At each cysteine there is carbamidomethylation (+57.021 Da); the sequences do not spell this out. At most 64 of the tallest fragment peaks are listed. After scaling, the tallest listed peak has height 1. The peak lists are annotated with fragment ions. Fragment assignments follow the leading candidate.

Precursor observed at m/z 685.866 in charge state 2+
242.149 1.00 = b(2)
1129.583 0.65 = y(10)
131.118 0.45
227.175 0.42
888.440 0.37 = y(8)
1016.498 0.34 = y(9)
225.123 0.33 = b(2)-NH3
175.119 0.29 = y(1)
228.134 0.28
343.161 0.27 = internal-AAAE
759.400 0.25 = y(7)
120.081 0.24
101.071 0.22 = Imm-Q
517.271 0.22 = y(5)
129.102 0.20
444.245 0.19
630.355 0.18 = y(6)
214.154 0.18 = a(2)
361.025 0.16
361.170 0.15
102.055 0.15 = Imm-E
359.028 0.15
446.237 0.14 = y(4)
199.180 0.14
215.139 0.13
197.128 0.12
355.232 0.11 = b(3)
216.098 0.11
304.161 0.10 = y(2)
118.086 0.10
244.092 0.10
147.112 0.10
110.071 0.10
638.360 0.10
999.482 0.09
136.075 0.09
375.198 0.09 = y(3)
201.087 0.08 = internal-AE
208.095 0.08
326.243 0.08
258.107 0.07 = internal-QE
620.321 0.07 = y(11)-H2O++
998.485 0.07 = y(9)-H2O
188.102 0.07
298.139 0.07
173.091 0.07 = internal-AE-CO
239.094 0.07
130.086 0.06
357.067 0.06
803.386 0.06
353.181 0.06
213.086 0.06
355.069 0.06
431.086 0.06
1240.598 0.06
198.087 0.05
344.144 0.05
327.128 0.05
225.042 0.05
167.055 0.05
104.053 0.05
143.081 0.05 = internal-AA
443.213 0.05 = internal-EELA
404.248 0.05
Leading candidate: IQLQEELAAAER, probability 0.99
Monoisotopic mass: 1369.7201 Da | Intensity explained: 54% | Bond coverage: 10 of 11 | Source protein: Myosin-9 (MYH9, P35579) | Protein positions: 1683-1694 | Residues the ladder does not order: I1-Q2

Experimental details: The sample is from Homo sapiens. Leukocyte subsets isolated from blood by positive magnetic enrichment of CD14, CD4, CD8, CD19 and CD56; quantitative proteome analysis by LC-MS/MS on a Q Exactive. Recorded for this sample: clinical group: rheumatoid arthritis; material: CD14+ monocytes; treatment: tocilizumab; time: 4 months; method: LC-MS/MS Q Exactive. Fragmentation: HCD.